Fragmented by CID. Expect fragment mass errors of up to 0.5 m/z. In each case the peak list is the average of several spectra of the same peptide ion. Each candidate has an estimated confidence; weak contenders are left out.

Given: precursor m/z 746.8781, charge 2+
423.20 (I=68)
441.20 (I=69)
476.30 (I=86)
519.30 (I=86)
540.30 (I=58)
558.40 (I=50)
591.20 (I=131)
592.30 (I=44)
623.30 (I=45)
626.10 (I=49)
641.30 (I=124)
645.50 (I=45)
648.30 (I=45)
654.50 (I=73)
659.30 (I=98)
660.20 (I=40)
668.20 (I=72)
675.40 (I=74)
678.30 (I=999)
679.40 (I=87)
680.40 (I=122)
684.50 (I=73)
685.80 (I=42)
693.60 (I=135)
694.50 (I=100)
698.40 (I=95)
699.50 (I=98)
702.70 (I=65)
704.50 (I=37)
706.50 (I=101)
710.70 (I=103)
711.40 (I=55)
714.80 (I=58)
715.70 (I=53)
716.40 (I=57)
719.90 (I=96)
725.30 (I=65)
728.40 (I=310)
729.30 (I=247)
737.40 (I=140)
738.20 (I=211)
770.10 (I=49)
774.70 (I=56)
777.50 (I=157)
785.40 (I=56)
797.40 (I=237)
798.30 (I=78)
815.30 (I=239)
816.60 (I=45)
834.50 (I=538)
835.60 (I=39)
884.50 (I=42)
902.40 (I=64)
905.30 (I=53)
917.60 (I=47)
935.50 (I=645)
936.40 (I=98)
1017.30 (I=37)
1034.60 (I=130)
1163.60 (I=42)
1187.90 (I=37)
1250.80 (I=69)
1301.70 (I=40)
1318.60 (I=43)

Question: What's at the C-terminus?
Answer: Arginine (R).

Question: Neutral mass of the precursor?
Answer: Multiplying (m/z − 1.00728) by 2 gives a neutral mass of 1491.742 Da.

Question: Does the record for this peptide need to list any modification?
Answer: No, nothing to report.

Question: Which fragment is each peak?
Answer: 678.30 = y(6); 935.50 = y(9); 834.50 = y(8); 815.30 = b(8); 797.40 = b(8)-H2O; 738.20 = prec-H2O²⁺; 777.50 = y(7); 591.20 = y(5); 1034.60 = y(10); 641.30 = b(6)-H2O; 659.30 = b(6); 936.40 = y(9) iso1; 698.40 = b(7)-H2O; 679.40 = y(6) iso1; 476.30 = y(4); 798.30 = b(8)-H2O iso1; 1250.80 = y(12); 441.20 = b(4)-H2O; 902.40 = b(9); 540.30 = b(5)-H2O; 716.40 = b(7); 558.40 = b(5); 917.60 = y(9)-H2O; 592.30 = y(5) iso1; 1318.60 = b(13); 1163.60 = y(11); 884.50 = b(9)-H2O; 660.20 = b(6) iso1; 835.60 = y(8) iso1

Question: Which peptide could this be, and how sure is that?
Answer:
1. EISEVTGVSDSTIR (99%)

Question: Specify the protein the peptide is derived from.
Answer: Transcription initiation factor IIB (sua7, O13749), residues 294 to 307.

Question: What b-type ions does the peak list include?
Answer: b5, b6, b7, b8, b9 and b13.

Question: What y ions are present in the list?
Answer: y4, y5, y6, y7, y8, y9, y10, y11 and y12.